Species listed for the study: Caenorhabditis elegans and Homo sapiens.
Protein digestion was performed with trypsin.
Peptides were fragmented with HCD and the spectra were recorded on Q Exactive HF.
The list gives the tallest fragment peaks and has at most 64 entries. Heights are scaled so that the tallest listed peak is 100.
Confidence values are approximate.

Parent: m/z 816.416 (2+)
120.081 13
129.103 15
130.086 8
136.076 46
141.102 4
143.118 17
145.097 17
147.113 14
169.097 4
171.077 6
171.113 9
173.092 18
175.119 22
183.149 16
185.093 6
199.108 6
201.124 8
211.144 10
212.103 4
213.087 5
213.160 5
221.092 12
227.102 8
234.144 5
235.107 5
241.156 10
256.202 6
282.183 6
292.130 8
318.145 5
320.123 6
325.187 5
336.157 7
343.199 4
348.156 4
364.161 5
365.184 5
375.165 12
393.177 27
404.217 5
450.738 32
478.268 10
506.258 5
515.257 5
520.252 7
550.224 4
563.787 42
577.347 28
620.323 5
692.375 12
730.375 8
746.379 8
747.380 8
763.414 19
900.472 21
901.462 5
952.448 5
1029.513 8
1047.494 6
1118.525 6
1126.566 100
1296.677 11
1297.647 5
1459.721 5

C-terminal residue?
Arginine, R.

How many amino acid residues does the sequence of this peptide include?
Residue count: 15.

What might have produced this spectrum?
1. TAYGLPEHADAFALR (99%)

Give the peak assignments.
175.119 y1, 577.347 y5, 692.375 y6, 763.414 y7, 900.472 y8, 450.738 y8^2, 1029.513 y9, 515.257 y9^2, 1126.566 y10, 563.787 y10^2, 620.323 y11^2, 1296.677 y12, 1459.721 y13, 730.375 y13^2, 173.092 b2, 336.157 b3, 393.177 b4, 506.258 b5, 746.379 y7-NH3, 318.145 b3-H2O, 375.165 b4-H2O, 145.097 a2, 365.184 a4, 478.268 a5, 143.118 GL-CO internal, 171.113 GL internal, 183.149 LP-CO internal, 199.108 PE-CO internal, 211.144 LP internal, 221.092 YG internal, 227.102 PE internal, 235.107 AY internal, 292.130 AYG internal, 364.161 PEH internal, 550.224 PEHAD internal, 120.081 imm. F, 136.076 imm. Y

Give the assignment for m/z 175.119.
m/z 175.119 is identified as y1, representing the last residue (R), charge 1+.

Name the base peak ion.
The ion observed at m/z 1126.566 is y10. It represents the last 10 residues (PEHADAFALR), charge 1+.

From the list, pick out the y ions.
y1, y5, y6, y7, y8, y9, y10, y11, y12 and y13.